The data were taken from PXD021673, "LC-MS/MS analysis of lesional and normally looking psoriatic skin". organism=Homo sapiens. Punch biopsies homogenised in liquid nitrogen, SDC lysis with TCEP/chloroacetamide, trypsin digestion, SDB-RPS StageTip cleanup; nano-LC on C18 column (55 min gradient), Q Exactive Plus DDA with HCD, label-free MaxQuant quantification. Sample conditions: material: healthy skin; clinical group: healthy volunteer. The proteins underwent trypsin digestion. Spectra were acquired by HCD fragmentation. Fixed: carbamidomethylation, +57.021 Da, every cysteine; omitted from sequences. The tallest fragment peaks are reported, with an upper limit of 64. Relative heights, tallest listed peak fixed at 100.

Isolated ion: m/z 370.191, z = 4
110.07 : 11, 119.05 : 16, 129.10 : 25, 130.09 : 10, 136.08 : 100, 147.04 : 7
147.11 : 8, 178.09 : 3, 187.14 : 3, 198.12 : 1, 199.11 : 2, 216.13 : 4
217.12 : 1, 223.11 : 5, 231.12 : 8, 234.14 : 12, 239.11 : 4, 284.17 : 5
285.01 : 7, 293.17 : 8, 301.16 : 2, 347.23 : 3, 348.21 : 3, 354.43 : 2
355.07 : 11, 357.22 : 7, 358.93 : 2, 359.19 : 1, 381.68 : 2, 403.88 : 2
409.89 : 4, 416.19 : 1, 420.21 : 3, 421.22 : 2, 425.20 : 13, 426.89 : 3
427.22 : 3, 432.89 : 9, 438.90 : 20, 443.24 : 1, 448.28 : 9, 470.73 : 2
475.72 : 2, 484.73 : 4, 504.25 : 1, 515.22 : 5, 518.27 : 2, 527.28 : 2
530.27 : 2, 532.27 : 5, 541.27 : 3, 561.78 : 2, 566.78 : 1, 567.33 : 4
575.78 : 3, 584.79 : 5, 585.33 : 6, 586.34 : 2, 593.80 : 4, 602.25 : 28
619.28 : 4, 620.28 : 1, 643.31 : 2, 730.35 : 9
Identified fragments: 147.11 is y1 +K, 234.14 is y2 +S, 347.23 is y3 +L, 448.28 is y4 +T, 585.33 is y5 +H, 293.17 is y5(2+), 357.22 is y6(2+) +K, 443.24 is y8(2+) +GD, 409.89 is y11(3+) +GRE, 438.90 is y12(3+) +S, 129.10 is y1-18, 130.09 is y1-17, 216.13 is y2-18, 217.12 is y2-17, 284.17 is y5-18(2+), 348.21 is y6-18(2+), 223.11 is a2, 239.11 is int HT, 301.16 is int SGR, 110.07 is immonium H, 136.08 is immonium Y
Assignment: YSGREGDKHTLSK (0.99)
PTMs: none | Calculated monoisotopic mass: 1476.7321 Da | Intensity explained: 56% | Backbone bonds with an ion: 9 of 12 | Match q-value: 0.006 | From protein: Protein S100-A6 (S100A6, P06703) | Protein's organism: Homo sapiens | Observed mass: 1476.735 Da | Order not shown by the fragments: G3-E5, G6-D7